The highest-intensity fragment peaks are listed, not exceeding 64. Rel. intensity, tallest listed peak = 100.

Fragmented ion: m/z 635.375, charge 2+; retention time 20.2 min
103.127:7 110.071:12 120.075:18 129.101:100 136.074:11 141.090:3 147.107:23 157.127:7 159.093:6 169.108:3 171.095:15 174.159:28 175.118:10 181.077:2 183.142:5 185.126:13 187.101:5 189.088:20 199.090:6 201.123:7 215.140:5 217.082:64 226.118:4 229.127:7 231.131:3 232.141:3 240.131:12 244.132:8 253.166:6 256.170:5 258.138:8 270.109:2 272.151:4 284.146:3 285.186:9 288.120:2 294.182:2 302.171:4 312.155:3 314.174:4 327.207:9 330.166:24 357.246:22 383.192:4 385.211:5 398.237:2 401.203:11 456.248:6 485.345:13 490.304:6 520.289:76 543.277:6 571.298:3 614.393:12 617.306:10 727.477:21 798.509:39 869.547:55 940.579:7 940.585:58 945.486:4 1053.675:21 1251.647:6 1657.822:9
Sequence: SEIAAAIEKPLK (confidence 0.99)
Elemental formula: C57H100N14O18
Matched intensity: 54%
Bond coverage: 8 of 11
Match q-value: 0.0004
Neutral mass: 1268.735 Da
Stretches of unproven order: S1-E2, P10-K12
Assigned peaks:
103.127 7 none
110.071 12 none
120.075 18 none
129.101 100 y(1)-18
136.074 11 none
141.090 3 none
147.107 23 none
157.127 7 none
159.093 6 none
169.108 3 none
171.095 15 none
174.159 28 none
175.118 10 none
181.077 2 none
183.142 5 none
185.126 13 none
187.101 5 none
189.088 20 a(2)
199.090 6 none
201.123 7 none
215.140 5 none
217.082 64 b(2)
226.118 4 none
229.127 7 none
231.131 3 none
232.141 3 none
240.131 12 none
244.132 8 none
253.166 6 none
256.170 5 none
258.138 8 none
270.109 2 none
272.151 4 none
284.146 3 none
285.186 9 none
288.120 2 none
294.182 2 none
302.171 4 a(3)
312.155 3 b(3)-18
314.174 4 internal EIA
327.207 9 none
330.166 24 b(3)
357.246 22 y(3)
383.192 4 b(4)-18
385.211 5 internal EIAA
398.237 2 none
401.203 11 b(4)
456.248 6 none
485.345 13 y(4)
490.304 6 none
520.289 76 none
543.277 6 b(6)
571.298 3 none
614.393 12 y(5)
617.306 10 none
727.477 21 y(6)
798.509 39 y(7)
869.547 55 y(8)
940.579 7 none
940.585 58 y(9)
945.486 4 none
1053.675 21 y(10)
1251.647 6 none
1657.822 9 none

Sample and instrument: The peptides come from proteins digested with trypsin.